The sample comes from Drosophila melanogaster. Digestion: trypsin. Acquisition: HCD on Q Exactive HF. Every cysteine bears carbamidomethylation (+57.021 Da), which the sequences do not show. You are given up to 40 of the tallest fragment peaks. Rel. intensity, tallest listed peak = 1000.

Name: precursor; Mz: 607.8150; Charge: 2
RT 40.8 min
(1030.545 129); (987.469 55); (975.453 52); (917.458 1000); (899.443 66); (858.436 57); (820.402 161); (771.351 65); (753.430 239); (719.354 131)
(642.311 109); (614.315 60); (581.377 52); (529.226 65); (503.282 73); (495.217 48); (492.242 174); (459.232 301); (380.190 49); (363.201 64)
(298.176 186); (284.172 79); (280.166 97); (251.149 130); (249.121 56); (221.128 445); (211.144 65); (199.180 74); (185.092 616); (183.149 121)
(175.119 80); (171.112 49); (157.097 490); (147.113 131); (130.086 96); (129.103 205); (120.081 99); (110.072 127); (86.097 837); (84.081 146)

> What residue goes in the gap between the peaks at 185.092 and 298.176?
The residue matching the gap of 113.084 is leucine or isoleucine (L/I), residue mass 113.084.

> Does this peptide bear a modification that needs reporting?
No modification to report.

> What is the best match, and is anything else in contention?
- SPLPTSENLEK (confidence 0.99)

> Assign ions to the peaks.
917.458 [y8]; 86.097 [imm(L/I)]; 185.092 [b2]; 157.097 [a2]; 459.232 [y8++]; 129.103 [y1-H2O]; 298.176 [b3]; 820.402 [y7]; 84.081 [imm(K-NH3)]; 147.113 [y1]; 719.354 [y6]; 1030.545 [y9]; 183.149 [int PL-CO]; 642.311 [int PTSENL]; 280.166 [b3-H2O]; 130.086 [y1-NH3]; 503.282 [y4]; 899.443 [y8-H2O]; 529.226 [int PTSEN]; 211.144 [int PL]; 614.315 [y5-H2O]

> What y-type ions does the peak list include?
y1, y4, y6, y7, y8 and y9.

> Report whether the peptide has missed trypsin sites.
Missed cleavages: none.

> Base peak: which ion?
m/z 917.458 corresponds to y8, i.e. the last 8 residues (PTSENLEK), charge 1+.